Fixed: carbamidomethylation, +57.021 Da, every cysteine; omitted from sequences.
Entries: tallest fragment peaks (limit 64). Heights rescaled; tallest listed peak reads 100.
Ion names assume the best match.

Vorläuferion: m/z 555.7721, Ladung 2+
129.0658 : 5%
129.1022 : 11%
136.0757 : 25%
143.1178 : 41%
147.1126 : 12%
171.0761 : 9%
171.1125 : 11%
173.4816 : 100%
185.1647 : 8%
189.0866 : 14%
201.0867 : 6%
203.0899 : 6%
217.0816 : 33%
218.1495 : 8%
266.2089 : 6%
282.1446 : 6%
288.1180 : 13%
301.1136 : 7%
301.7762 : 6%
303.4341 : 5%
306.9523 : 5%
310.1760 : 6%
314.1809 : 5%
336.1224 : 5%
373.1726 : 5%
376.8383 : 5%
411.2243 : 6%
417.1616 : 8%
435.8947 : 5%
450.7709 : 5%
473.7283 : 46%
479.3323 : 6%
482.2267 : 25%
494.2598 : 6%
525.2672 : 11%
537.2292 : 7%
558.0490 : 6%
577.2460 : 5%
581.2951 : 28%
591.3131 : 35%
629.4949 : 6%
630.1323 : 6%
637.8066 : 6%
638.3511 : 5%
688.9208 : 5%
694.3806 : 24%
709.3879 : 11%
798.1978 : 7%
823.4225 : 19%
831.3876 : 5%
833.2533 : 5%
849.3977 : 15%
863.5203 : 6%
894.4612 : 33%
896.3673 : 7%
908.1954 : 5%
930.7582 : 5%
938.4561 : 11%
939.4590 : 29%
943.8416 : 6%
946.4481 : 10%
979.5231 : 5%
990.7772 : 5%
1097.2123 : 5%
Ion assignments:
129.1022: y1-H2O
147.1126: y1
189.0866: a2
217.0816: b2
218.1495: y2
282.1446: y5-H2O^2
288.1180: b3
336.1224: internal TM[Dioxidation]A
417.1616: b4
482.2267: y4
581.2951: y5
694.3806: y6
823.4225: y7
894.4612: y8
Call: TDAELVTM[Dioxidation]AK (90%)
Modifications: dioxidation on M8 | Mass error: +2.0 ppm | Share of listed intensity explained: 30% | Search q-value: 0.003 | Source protein: Carbamoyl phosphate synthase arginine-specific small chain (CHLRE_06g308500v5, A8IMN5) | Species: Chlamydomonas reinhardtii | Order not fixed by the main ion series: T1-D2, T7-M8

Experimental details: The sample was prepared from Chlamydomonas reinhardtii. The sample: material: soluble secretome of mating gametes; extract: SDS-PAGE gel slice, tryptic digest. Protease: trypsin. MS instrument: Orbitrap Fusion | fragmentation: HCD.